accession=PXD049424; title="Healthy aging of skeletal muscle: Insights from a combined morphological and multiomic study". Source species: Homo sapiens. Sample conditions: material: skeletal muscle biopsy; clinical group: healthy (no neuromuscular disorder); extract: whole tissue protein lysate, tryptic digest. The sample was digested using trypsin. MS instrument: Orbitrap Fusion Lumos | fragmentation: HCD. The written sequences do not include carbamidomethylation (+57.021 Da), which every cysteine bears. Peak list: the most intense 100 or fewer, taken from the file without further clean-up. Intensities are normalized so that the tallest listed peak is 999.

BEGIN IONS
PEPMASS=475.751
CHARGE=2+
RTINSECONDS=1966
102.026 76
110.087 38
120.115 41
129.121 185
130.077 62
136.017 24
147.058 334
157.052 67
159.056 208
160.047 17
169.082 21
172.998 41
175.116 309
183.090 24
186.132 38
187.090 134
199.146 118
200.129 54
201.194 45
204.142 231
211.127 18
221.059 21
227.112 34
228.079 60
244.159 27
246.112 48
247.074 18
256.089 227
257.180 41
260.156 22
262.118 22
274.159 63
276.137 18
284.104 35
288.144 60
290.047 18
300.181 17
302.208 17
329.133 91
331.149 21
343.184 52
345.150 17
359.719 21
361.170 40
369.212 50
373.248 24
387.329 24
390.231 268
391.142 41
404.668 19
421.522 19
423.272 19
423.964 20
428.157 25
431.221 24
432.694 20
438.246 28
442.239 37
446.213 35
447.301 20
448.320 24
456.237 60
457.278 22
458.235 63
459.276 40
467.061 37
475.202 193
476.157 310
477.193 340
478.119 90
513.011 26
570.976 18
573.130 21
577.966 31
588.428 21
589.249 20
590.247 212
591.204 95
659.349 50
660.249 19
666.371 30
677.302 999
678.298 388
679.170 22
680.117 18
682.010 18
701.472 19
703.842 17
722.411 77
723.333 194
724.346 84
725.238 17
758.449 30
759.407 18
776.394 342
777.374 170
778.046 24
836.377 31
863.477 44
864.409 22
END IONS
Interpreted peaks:
m/z 175.116: y1
m/z 361.170: b4
m/z 677.302: b7
m/z 776.394: b8
m/z 659.349: y6-H2O
m/z 678.298: b7 13C
Best candidate: TTASTSQVR (prob. 35%) or SSVSLSWGK (prob. 25%)